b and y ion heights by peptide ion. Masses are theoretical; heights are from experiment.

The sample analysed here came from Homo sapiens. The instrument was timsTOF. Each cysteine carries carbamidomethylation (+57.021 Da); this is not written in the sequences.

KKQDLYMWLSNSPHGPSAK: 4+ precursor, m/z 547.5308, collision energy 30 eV
  298.661/1000 [y(6)++]
  305.182/232 [y(3)]
  385.256/634 [b(3)]
  459.256/792 [y(5)]
  491.241/524 [y(10)++]
  500.283/287 [b(4)]
  547.279/128 [b(8)++]
  547.783/73 [y(11)++]
  596.315/342 [y(6)]
  613.367/366 [b(5)]
  693.368/226 [y(7)]
  706.343/360 [y(13)++]
  776.430/469 [b(6)]
  780.400/329 [y(8)]
  894.443/293 [y(9)]
  907.471/396 [b(7)]
  981.475/427 [y(10)]
  1094.559/348 [y(11)]
  1280.638/250 [y(12)]

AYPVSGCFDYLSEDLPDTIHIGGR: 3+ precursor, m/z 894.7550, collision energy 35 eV
  235.108/312 [b(2)]
  289.162/454 [y(3)]
  332.160/383 [b(3)]
  402.246/674 [y(4)]
  431.229/447 [b(4)]
  518.261/603 [b(5)]
  539.305/376 [y(5)]
  539.804/404 [y(10)++]
  575.282/319 [b(6)]
  597.317/1000 [y(11)++]
  735.313/447 [b(7)]
  753.437/567 [y(7)]
  843.428/326 [y(15)++]
  868.464/248 [y(8)]
  882.381/631 [b(8)]
  965.516/879 [y(9)]
  974.476/298 [y(17)++]
  1054.491/567 [y(18)++]
  1078.600/177 [y(10)]
  1083.002/362 [y(19)++]
  1126.518/674 [y(20)++]
  1176.052/362 [y(21)++]
  1224.579/809 [y(22)++]
  1522.786/667 [y(14)]

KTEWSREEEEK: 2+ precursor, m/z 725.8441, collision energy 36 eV
  276.155/1000 [y(2)]
  359.193/308 [b(3)]
  405.198/419 [y(3)]
  545.272/812 [b(4)]
  663.283/436 [y(5)]
  788.405/812 [b(6)]
  906.416/316 [y(7)]
  917.448/513 [b(7)]
  1046.490/325 [b(8)]
  1092.496/214 [y(8)]
  1175.533/419 [b(9)]
  1221.538/162 [y(9)]
  1304.575/675 [b(10)]
  1322.586/85 [y(10)]

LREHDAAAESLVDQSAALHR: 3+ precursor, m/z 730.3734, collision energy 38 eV
  425.262/286 [y(3)]
  497.241/770 [b(9)++]
  540.757/310 [b(10)++]
  567.336/738 [y(5)]
  597.299/707 [b(11)++]
  598.823/508 [y(11)++]
  651.321/286 [b(5)]
  654.368/603 [y(6)]
  704.347/1000 [b(13)++]
  722.358/651 [b(6)]
  782.427/444 [y(7)]
  793.395/428 [b(7)]
  864.432/516 [b(8)]
  897.454/246 [y(8)]
  993.475/87 [b(9)]
  996.522/357 [y(9)]
  1193.591/428 [b(11)]

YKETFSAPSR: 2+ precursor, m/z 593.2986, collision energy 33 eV
  292.166/686 [b(2)]
  359.204/545 [y(3)]
  421.208/427 [b(3)]
  430.241/308 [y(4)]
  517.273/308 [y(5)]
  664.341/273 [y(6)]
  765.389/461 [y(7)]
  827.393/91 [b(7)]
  894.432/1000 [y(8)]
  1022.527/245 [y(9)]

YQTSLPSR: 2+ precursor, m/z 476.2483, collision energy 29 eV
  359.204/669 [y(3)]
  472.288/427 [y(4)]
  559.320/355 [y(5)]
  593.293/887 [b(5)]
  660.367/1000 [y(6)]
  690.346/500 [b(6)]
  788.426/661 [y(7)]

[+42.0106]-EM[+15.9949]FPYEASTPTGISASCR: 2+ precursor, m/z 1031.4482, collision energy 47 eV
  493.219/164 [y(4)]
  580.251/431 [y(5)]
  948.457/396 [y(9)]
  1049.504/1000 [y(10)]
  1136.536/259 [y(11)]
  1207.574/172 [y(12)]

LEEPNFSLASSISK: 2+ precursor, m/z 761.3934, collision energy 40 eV
  234.145/611 [y(2)]
  372.177/421 [b(3)]
  434.261/460 [y(4)]
  521.293/1000 [y(5)]
  705.414/873 [y(7)]
  792.446/516 [y(8)]
  930.457/524 [b(8)]
  939.515/302 [y(9)]
  1150.610/159 [y(11)]

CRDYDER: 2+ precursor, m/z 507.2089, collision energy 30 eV
  175.119/953 [y(1)]
  304.162/1000 [y(2)]
  419.188/738 [y(3)]
  432.166/421 [b(3)]
  582.252/645 [y(4)]
  697.279/495 [y(5)]
  710.256/897 [b(5)]
  839.299/551 [b(6)]

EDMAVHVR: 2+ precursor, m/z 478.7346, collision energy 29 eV
  274.187/604 [y(2)]
  411.246/806 [y(3)]
  447.154/493 [b(4)]
  510.315/1000 [y(4)]
  581.352/708 [y(5)]
  712.392/590 [y(6)]
  827.419/382 [y(7)]

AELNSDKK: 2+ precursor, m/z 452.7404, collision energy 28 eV
  275.208/720 [y(2)]
  390.235/512 [y(3)]
  477.267/400 [y(4)]
  591.310/632 [y(5)]
  704.394/1000 [y(6)]
  758.368/448 [b(7)]
  833.436/384 [y(7)]